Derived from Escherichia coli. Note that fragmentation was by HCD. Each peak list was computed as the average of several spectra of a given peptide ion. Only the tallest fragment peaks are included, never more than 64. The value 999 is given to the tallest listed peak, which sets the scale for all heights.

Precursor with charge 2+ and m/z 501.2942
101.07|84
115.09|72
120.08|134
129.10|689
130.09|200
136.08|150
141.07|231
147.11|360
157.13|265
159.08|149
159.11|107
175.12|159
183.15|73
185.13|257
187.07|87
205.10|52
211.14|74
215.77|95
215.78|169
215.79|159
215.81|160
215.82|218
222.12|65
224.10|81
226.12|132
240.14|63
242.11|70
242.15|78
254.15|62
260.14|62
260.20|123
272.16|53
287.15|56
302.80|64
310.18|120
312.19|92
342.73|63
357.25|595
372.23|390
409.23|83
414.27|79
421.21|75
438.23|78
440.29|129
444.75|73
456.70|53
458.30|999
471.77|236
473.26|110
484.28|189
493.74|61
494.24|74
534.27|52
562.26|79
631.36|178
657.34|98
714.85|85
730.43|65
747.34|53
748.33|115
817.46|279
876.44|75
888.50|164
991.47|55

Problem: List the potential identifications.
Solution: IASVMKPGAK [very strong, 99%]

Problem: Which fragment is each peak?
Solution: y1-H2O+ (129.10); y4+ (372.23); y1+ (147.11); y8+ (817.46); a2+ (157.13); b2+ (185.13); y1-NH3+ (130.09); y6+ (631.36); y9+ (888.50); int PGA (226.12); y8++ (409.23); y5-NH3++ (242.15); y9++ (444.75); y7+ (730.43); b3-H2O+ (254.15); b3+ (272.16)

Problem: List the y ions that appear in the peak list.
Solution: y1, y4, y6, y7, y8 and y9.

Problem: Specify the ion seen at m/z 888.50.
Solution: The peak at m/z 888.50 is y9+: the last 9 residues (ASVMKPGAK), charge 1+.

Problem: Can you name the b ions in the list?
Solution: b2 and b3.